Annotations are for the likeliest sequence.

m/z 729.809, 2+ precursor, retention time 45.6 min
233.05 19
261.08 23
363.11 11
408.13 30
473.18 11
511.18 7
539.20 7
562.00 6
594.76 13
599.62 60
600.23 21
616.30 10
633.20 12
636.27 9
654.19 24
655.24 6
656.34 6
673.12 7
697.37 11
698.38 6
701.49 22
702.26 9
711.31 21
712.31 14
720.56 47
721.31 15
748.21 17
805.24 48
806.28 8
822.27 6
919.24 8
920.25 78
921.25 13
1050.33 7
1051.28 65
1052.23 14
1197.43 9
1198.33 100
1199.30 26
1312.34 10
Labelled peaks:
y9	1198.33
y7	920.25
y8	1051.28
y9^2	599.62
y6	805.24
p-18^2	720.56
b3	408.13
y9 M+1	1199.30
b5	654.19
b2	261.08
b6	711.31
a2	233.05
y5	748.21
y8 M+1	1052.23
y7 M+1	921.25
y4	633.20
y3	473.18
b10	1312.34
b5-18	636.27
y6 M+1	806.28
b4	539.20
a4	511.18
b5 M+1	655.24
Candidate: FLFMDGN[+0.9840]C[+57.0215]YYK - 0.99
Modified residues: deamidation on N7 and carbamidomethylation on C8; Chemical formula: C68H91N13O19S2; Theoretical neutral mass: 1457.5996 Da; Explained intensity: 78%; Precursor neutral mass: 1457.603 Da; Residues whose order the peaks leave open: F1-L2

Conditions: Sample conditions: run type: standard; material: synthetic tryptic peptide pool. Spectra were recorded on Orbitrap Fusion ETD using CID fragmentation. MS2 resolution: low (0.5 m/z tolerance). Material: synthetic peptides.